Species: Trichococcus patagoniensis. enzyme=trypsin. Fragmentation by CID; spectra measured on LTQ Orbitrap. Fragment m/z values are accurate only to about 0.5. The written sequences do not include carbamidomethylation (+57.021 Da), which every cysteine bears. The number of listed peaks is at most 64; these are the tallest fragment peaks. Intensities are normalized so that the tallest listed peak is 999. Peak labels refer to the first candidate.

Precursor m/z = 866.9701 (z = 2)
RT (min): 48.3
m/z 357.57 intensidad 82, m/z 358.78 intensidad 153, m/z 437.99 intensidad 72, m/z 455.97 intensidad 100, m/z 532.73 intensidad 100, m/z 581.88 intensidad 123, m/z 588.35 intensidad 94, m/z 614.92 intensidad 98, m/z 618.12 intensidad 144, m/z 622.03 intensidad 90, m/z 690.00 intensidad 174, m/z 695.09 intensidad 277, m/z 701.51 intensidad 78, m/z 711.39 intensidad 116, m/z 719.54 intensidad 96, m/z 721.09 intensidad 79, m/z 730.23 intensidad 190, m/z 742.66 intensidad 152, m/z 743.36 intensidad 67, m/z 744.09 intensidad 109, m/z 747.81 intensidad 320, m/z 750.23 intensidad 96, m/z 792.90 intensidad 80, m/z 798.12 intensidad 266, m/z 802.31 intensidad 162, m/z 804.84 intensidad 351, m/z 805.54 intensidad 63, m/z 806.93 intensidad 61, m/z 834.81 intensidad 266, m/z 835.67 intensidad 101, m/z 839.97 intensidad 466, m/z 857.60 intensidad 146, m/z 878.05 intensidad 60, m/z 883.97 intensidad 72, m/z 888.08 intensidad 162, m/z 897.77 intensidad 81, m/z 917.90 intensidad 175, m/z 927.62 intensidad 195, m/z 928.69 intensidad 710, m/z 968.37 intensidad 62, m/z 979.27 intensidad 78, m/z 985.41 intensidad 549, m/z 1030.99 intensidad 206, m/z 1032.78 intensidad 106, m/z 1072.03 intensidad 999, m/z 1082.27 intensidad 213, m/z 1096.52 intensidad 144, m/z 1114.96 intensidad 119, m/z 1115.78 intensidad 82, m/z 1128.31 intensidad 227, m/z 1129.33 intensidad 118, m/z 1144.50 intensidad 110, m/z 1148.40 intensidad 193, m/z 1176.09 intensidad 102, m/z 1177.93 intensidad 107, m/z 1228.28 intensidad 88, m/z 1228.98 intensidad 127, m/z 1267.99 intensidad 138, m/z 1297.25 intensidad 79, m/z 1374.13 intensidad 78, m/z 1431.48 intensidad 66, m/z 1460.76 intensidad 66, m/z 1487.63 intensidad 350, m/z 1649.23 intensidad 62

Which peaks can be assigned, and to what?
588.35 y5, 701.51 y6 +L, 928.69 y8 +IN, 985.41 y9 +G, 1148.40 y10 +Y, 455.97 b5, 1487.63 b14, 968.37 y9-NH3, 437.99 b5-H2O, 730.23 b7-H2O, 1128.31 b11-NH3, 1129.33 b11-NH3 iso1

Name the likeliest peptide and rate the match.
GGLLDEYGINLTQLAR (0.99)

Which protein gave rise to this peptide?
ATP-dependent Clp protease ATP-binding subunit ClpE (C8U37_10190, A0A2T5IR01), residues 95 to 110.

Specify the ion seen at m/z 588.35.
Assignment for m/z 588.35: y5, i.e. the last 5 residues (TQLAR), charge 1+.

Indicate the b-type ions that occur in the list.
b5 and b14.